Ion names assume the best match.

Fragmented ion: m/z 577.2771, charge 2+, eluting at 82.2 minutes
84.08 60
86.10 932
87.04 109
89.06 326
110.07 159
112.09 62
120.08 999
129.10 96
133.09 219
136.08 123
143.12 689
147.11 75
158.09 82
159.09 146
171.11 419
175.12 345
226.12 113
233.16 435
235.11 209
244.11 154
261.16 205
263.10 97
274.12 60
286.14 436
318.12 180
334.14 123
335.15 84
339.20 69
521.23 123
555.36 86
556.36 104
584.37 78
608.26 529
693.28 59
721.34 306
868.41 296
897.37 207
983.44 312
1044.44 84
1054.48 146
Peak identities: 175.12 y(1), 335.15 y(2), 521.23 y(3), 608.26 y(4), 721.34 y(5), 868.41 y(6), 983.44 y(7), 1054.48 y(8), 171.11 b(2), 286.14 b(3), 158.09 y(1)-NH3, 318.12 y(2)-NH3, 143.12 a(2), 233.16 int FL-CO, 235.11 int DF-CO, 261.16 int FL, 263.10 int DF, 274.12 int SW, 334.14 int ADF, 86.10 imm(L/I), 112.09 imm(R-NH3), 120.08 imm(F), 159.09 imm(W)
Peptide call: VADFLSWC(+57.02)R
Confidence in the match: confident, 99%
Elemental formula: C52H76N14O14S | Explained intensity: 77% | Bond coverage: 8 of 8 | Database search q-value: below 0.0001 | Protein match: ADP-ribosyl cyclase/cyclic ADP-ribose hydrolase 2 (BST1, Q10588) | Residues: 137-145 | Organism: Homo sapiens

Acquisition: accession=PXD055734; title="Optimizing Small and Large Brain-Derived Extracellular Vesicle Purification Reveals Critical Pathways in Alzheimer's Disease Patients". Biological source: Homo sapiens. Conditions of this sample: material: brain-derived extracellular vesicles (prefrontal cortex, post-mortem); clinical group: Alzheimer's disease; extract: enriched-large extracellular vesicles; brain dissociation enzyme: collagenase. The digestion used trypsin. Mass spectrometer: Q Exactive. Fragmentation method: HCD.